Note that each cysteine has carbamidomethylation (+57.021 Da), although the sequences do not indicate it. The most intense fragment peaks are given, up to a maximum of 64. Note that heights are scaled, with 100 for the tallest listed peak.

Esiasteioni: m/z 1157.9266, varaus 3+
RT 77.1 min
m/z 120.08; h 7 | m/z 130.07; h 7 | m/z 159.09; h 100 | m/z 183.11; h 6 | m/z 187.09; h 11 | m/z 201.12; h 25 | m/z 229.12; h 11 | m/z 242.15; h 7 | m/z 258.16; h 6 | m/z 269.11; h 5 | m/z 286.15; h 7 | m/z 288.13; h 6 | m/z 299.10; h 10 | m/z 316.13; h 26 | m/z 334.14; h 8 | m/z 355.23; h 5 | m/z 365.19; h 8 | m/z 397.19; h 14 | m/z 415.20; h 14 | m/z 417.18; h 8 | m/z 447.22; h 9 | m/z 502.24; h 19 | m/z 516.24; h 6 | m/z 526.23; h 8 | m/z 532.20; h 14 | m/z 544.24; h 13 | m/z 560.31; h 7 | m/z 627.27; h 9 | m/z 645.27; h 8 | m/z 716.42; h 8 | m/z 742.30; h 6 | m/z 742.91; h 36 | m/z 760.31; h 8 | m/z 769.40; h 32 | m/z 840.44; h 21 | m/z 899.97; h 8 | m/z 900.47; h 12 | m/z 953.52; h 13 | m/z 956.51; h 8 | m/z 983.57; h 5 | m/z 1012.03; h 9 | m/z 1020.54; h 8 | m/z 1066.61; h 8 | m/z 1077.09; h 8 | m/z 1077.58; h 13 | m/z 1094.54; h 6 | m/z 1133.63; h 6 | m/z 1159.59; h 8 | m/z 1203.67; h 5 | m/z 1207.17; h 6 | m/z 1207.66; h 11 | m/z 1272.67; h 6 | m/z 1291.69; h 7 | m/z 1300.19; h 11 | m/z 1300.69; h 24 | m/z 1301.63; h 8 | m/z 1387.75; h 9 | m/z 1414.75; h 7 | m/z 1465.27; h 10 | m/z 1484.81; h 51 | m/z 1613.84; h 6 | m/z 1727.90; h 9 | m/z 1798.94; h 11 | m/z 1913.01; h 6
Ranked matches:
  EVWETDLGEFLIQLANEPPSHIIAPAVHMSK (prob. 0.99)
Bonds covered: 22 of 30
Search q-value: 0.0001
Residues whose order the peaks leave open: E1-V2, T5-D6, G8-E9, P19-S20, P25-V27, M29-K31
What each peak is:
m/z 120.08; h 7; ann imm(F) | m/z 130.07; h 7; ann ? | m/z 159.09; h 100; ann imm(W) | m/z 183.11; h 6; ann ? | m/z 187.09; h 11; ann ? | m/z 201.12; h 25; ann a2 | m/z 229.12; h 11; ann b2 | m/z 242.15; h 7; ann int IQ | m/z 258.16; h 6; ann int VW-CO | m/z 269.11; h 5; ann int HM | m/z 286.15; h 7; ann int VW | m/z 288.13; h 6; ann int WE-CO | m/z 299.10; h 10; ann ? | m/z 316.13; h 26; ann int WE | m/z 334.14; h 8; ann int GEF | m/z 355.23; h 5; ann int LIQ | m/z 365.19; h 8; ann y3 | m/z 397.19; h 14; ann b3-H2O | m/z 415.20; h 14; ann b3 | m/z 417.18; h 8; ann int WET | m/z 447.22; h 9; ann int LGEF | m/z 502.24; h 19; ann y4 | m/z 516.24; h 6; ann ? | m/z 526.23; h 8; ann b4-H2O | m/z 532.20; h 14; ann int WETD | m/z 544.24; h 13; ann b4 | m/z 560.31; h 7; ann ? | m/z 627.27; h 9; ann b5-H2O | m/z 645.27; h 8; ann ? | m/z 716.42; h 8; ann ? | m/z 742.30; h 6; ann b6-H2O | m/z 742.91; h 36; ann y14++ | m/z 760.31; h 8; ann b6 | m/z 769.40; h 32; ann y7 | m/z 840.44; h 21; ann y8 | m/z 899.97; h 8; ann y17++ | m/z 900.47; h 12; ann y17++ isotope | m/z 953.52; h 13; ann y9 | m/z 956.51; h 8; ann y18++ | m/z 983.57; h 5; ann ? | m/z 1012.03; h 9; ann y19-NH3++ | m/z 1020.54; h 8; ann y19++ | m/z 1066.61; h 8; ann y10 | m/z 1077.09; h 8; ann y20++ | m/z 1077.58; h 13; ann ? | m/z 1094.54; h 6; ann ? | m/z 1133.63; h 6; ann y21++ | m/z 1159.59; h 8; ann ? | m/z 1203.67; h 5; ann y11 | m/z 1207.17; h 6; ann y22++ | m/z 1207.66; h 11; ann ? | m/z 1272.67; h 6; ann y12-H2O | m/z 1291.69; h 7; ann y24-NH3++ | m/z 1300.19; h 11; ann y24++ | m/z 1300.69; h 24; ann y24++ isotope | m/z 1301.63; h 8; ann ? | m/z 1387.75; h 9; ann y13 | m/z 1414.75; h 7; ann ? | m/z 1465.27; h 10; ann ? | m/z 1484.81; h 51; ann y14 | m/z 1613.84; h 6; ann y15 | m/z 1727.90; h 9; ann y16 | m/z 1798.94; h 11; ann y17 | m/z 1913.01; h 6; ann ?

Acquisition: Conditions of this sample: organism: Metallosphaera javensis; material: whole cells; treatment: none (host monoculture). Proteolysis was carried out with trypsin. Instrument: Orbitrap Exploris 480; fragmentation: HCD.